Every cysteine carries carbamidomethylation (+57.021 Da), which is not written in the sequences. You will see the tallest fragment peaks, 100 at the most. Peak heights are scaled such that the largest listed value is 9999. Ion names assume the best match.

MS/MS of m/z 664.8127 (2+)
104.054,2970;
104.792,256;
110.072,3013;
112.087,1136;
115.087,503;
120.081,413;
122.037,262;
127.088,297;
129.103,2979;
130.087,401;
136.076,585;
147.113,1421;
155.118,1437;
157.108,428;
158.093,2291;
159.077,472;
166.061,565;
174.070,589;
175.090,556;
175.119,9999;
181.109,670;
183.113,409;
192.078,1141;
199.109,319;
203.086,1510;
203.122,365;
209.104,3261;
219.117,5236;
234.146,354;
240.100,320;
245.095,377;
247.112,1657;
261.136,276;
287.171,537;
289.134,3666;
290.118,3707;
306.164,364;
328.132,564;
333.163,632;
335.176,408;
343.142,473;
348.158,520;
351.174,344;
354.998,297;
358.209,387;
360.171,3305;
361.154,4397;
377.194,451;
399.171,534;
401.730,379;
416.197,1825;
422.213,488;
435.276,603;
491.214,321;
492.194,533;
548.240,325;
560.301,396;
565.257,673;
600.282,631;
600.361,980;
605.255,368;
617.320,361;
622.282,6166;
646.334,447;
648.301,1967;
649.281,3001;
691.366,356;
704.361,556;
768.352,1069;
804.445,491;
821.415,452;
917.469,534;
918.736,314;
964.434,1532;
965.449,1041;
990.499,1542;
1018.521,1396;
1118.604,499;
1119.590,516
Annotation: 147.113 (y1 +K), 351.174 (y3 +M(+15.99)G), 422.213 (y4 +A), 768.352 (y8), 247.112 (b2 +M(+15.99)V), 348.158 (b3 +T), 648.301 (b7), 129.103 (y1-H2O), 130.087 (y1-NH3), 287.171 (y3-CH4SO), 358.209 (y4-CH4SO), 704.361 (y8-CH4SO), 917.469 (y11-CH4SO), 964.434 (y11-NH3), 1018.521 (y12-CH4SO), 183.113 (b2-CH4SO), 219.117 (a2), 104.054 (immonium M)
Shortlist:
#1 M(+15.99)VTGGVSSTAAM(+15.99)GK: 95%
Modifications: oxidation on M1 and oxidation on M12; Formula: C52H93N15O21S2; Theoretical neutral mass: 1327.6112 Da; Mass error: -0.3 ppm; Protein match: Isocitrate lyase (acu-3, P28299); Position in protein: 527-540; Taxon: Neurospora crassa; Order taken from the database: M1-V2, G4-V6, S8-A10, M12-G13

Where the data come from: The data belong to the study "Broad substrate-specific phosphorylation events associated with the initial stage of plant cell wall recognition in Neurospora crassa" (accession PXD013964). Species sampled: Neurospora crassa. Experimental condition: strain: FGSC 2489; genotype: wild type; medium: Vogel's salts, pre-grown on 2% sucrose; treatment: D-xylose; dose: 2 mM; time: 2 minute. Enzyme used for proteolysis: trypsin. MS used: Q Exactive.